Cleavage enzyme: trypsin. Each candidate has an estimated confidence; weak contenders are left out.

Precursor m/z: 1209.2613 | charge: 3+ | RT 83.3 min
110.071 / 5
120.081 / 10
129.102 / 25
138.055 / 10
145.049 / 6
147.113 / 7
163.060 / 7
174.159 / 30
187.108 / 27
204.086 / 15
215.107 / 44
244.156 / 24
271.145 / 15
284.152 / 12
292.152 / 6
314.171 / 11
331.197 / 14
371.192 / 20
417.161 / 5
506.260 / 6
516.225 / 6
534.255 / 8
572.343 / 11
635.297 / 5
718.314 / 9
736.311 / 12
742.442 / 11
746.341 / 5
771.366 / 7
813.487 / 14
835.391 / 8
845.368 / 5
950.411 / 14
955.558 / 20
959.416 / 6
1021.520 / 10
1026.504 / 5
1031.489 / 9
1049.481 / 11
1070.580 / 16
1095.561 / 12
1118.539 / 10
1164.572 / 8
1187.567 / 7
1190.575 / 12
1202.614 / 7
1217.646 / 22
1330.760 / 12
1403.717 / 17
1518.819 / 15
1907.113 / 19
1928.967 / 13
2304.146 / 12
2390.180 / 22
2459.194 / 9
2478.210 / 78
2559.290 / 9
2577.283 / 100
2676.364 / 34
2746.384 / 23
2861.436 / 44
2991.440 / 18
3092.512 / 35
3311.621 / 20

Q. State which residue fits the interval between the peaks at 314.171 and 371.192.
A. The residue matching the gap of 57.021 is glycine (G), residue mass 57.021.

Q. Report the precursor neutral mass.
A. 3624.762 Da, obtained as 3 × (m/z − 1.00728).

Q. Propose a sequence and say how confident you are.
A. DVVGYTEDAVVSSDFLGDTHSTIFDAAAGIQLSPK, high, 99%

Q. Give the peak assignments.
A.
ion	m/z
y_25	2577.283
y_24	2478.210
b_2	215.107
y_30	3092.512
y_26	2676.364
a_2	187.108
y_1-18	129.102
y_12	1217.646
b_4	371.192
y_10	955.558
y_29	2991.440
y_11	1070.580
y_15	1518.819
y_8	813.487
y_3	331.197
b_9	950.411
y_19	1928.967
y_22	2304.146
y_7	742.442
b_10	1049.481
b_3	314.171
y_5	572.343
y_20^2+	1021.520
Imm-F	120.081
y_25-18	2559.290
b_5	534.255
y_23-17^2+	1187.567
y_1	147.113
a_5	506.260
b_7-18	746.341
int. TEDA	417.161
Imm-H	110.071
b_6	635.297

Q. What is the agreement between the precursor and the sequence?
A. Theory gives m/z 1209.2563; the error is then +4.1 ppm.

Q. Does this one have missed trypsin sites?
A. No, none.

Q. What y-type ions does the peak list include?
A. y1, y3, y5, y7, y8, y10, y11, y12, y15, y19, y20, y22, y24, y25, y26, y29 and y30.